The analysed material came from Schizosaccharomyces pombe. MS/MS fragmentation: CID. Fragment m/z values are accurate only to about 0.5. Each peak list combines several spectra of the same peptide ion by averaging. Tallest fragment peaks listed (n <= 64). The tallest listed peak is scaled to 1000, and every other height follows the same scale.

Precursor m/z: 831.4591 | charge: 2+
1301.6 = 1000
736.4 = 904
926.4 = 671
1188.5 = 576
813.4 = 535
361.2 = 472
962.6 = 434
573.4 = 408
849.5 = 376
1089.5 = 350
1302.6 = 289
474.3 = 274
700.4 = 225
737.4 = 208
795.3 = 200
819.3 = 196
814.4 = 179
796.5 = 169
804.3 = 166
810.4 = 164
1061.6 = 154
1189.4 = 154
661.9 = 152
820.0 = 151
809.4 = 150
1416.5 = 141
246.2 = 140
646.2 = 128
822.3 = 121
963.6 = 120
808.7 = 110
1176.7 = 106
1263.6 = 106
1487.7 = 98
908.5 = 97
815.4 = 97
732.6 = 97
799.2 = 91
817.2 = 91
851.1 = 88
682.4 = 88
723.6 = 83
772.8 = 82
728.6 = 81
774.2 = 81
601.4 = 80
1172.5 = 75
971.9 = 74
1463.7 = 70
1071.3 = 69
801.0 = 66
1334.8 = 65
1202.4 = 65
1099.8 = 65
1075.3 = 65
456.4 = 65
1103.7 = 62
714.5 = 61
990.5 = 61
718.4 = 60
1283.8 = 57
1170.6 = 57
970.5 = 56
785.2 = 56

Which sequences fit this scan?
VVEASDVILYVLDAR [high]

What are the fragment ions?
- b12, 1301.6
- y6, 736.4
- b9, 926.4
- b11, 1188.5
- b8, 813.4
- y3, 361.2
- y8, 962.6
- y5, 573.4
- y7, 849.5
- b10, 1089.5
- b12 M+1, 1302.6
- y4, 474.3
- b7, 700.4
- y6 M+1, 737.4
- b8 M+1, 814.4
- y9, 1061.6
- b11 M+1, 1189.4
- y2, 246.2
- precursor-H2O 2+, 822.3
- y8 M+1, 963.6
- y10, 1176.7
- y11, 1263.6
- b14, 1487.7
- b9-H2O, 908.5
- y13 2+, 732.6
- b7-H2O, 682.4
- y13-H2O 2+, 723.6
- b6, 601.4
- y13, 1463.7
- y12, 1334.8
- y4-H2O, 456.4
- y6-H2O, 718.4
- b12-H2O, 1283.8
- b11-H2O, 1170.6